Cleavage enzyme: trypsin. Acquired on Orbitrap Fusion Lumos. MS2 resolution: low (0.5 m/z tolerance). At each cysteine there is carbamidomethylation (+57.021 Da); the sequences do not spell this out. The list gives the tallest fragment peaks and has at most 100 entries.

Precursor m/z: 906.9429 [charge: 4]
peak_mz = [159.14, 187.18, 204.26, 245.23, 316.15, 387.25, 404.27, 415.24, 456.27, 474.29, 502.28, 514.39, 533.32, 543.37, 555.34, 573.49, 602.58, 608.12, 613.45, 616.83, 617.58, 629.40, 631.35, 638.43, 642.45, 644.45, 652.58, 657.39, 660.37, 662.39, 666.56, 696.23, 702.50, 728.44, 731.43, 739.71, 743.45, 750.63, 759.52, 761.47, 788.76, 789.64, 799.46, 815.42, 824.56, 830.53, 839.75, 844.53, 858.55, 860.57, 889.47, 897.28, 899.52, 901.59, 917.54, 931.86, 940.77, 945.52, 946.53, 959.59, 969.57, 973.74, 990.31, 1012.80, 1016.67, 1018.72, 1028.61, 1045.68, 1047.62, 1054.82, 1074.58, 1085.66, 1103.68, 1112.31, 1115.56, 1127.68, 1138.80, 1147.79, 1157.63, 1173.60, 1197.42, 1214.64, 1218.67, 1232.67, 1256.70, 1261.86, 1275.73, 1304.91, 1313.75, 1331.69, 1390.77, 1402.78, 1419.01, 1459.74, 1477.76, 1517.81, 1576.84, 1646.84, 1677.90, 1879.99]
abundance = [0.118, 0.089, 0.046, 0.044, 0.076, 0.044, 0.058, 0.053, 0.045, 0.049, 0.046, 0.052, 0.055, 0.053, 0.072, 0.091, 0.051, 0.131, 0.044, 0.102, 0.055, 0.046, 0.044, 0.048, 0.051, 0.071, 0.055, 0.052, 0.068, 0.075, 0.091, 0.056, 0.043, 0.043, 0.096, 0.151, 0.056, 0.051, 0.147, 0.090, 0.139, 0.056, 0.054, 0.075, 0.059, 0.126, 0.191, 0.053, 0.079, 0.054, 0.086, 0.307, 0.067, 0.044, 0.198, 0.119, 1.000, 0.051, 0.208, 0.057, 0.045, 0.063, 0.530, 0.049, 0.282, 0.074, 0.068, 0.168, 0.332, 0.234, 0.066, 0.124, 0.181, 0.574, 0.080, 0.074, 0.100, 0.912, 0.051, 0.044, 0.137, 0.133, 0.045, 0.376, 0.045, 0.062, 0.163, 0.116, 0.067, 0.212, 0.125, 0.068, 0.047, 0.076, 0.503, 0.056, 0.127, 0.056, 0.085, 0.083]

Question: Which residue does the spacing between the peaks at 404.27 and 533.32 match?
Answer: The peaks are 129.05 apart, matching glutamate (E) with residue mass 129.04.

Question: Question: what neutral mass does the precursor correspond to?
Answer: 3623.742 Da = 4 × (m/z − 1.00728).

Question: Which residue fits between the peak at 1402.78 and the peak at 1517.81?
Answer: gap=115.03; residue=aspartate (D); residue mass=115.03

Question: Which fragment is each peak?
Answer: 159.14 a2, 187.18 b2, 204.26 y2, 387.25 y4-NH3, 404.27 y4, 456.27 b5-H2O, 474.29 b5, 533.32 y5, 555.34 b6-H2O, 616.83 b12++, 638.43 y12++, 642.45 b7-H2O, 644.45 y6-H2O, 660.37 b7, 662.39 y6, 666.56 b13++, 739.71 y14++, 743.45 y7-H2O, 759.52 b15++, 761.47 y7, 839.75 y16++, 889.47 y8 or a9, 897.28 y17++, 899.52 b9-H2O, 917.54 b9, 940.77 y18++, 946.53 y9, 990.31 y19++, 1016.67 b10, 1047.62 y10, 1054.82 y20++, 1085.66 b11-H2O, 1103.68 b11, 1112.31 y21++, 1138.80 y22-H2O++, 1147.79 y22++, 1197.42 y23++, 1214.64 b12-H2O, 1232.67 b12, 1261.86 y24++, 1275.73 y12, 1313.75 b13-H2O, 1331.69 b13, 1390.77 y13, 1402.78 b14, 1459.74 y14-H2O, 1477.76 y14, 1517.81 b15, 1576.84 y15, 1646.84 b16, 1677.90 y16, 1879.99 y18

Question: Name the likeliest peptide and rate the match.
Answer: SVGETVSKEVSEVADEVSDTVSDEVTGKVEETVGK (prob. 99%)

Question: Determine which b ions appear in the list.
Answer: b2, b5, b7, b9, b10, b11, b12, b13, b14, b15 and b16.